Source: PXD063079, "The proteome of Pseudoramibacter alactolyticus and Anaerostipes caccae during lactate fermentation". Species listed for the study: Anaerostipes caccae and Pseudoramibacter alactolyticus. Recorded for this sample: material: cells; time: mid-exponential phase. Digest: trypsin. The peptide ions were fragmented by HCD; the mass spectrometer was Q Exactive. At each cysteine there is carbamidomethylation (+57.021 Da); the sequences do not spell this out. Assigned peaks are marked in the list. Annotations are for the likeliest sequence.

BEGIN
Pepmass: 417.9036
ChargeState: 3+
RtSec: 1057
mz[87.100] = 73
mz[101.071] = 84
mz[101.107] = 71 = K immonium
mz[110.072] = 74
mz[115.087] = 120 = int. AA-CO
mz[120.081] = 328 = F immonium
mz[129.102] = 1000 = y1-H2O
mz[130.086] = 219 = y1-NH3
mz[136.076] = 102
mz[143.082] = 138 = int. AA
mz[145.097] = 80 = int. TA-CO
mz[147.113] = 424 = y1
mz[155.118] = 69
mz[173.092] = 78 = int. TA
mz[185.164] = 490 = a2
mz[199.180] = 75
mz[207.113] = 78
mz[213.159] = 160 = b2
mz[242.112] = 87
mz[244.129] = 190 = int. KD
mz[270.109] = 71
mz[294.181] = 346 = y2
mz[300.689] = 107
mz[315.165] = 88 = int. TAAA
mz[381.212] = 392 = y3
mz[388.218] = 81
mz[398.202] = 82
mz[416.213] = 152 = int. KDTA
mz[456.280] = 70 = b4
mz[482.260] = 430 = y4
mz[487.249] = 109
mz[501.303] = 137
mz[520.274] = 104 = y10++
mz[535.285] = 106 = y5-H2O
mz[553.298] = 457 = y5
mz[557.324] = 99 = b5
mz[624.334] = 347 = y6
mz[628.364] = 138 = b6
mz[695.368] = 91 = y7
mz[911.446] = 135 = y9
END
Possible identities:
1. VIKDTAAATSFK: 99%
Elemental formula: C56H94N14O18
Mass error: +1.5 ppm
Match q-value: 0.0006
Protein match: Cna protein B-type domain protein (HMP0721_0591, E6MF08)
Residues the ladder does not order: V1-I2